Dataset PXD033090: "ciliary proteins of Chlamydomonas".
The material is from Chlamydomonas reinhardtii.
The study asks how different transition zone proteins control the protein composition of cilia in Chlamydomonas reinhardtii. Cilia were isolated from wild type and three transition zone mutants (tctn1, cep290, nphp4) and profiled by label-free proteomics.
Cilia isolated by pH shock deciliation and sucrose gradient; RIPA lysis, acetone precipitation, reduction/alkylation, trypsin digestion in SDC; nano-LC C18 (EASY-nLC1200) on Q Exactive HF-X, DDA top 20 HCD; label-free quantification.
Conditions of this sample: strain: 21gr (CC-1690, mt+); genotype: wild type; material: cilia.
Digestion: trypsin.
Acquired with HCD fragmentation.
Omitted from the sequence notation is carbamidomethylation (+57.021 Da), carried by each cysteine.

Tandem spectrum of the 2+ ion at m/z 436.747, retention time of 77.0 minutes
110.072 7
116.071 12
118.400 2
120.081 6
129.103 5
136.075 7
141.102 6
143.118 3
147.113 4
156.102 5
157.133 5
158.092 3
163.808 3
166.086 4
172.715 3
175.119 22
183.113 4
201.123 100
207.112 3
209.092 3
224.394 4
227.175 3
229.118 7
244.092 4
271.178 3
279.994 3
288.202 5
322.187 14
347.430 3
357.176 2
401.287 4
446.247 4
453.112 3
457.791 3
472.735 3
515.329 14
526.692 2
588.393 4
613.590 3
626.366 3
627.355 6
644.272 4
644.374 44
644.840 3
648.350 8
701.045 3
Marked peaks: 175.119 y1, 288.202 y2, 401.287 y3, 515.329 y4, 644.374 y5, 229.118 b2, 158.092 y1-NH3, 271.178 y2-NH3, 626.366 y5-H2O, 201.123 a2, 227.175 internal-LL, 244.092 internal-EN, 357.176 internal-IEN
Putative IDs: {"DIENLLR": 0.98}
Formula: C37H65N11O13; Calculated monoisotopic mass: 871.4763 Da; Cleavages seen: 5 of 6; Protein match: Ion transport domain-containing protein (CHLRE_10g434600v5, A0A2K3DA34); Location: 1810-1816; Protein's organism: Chlamydomonas reinhardtii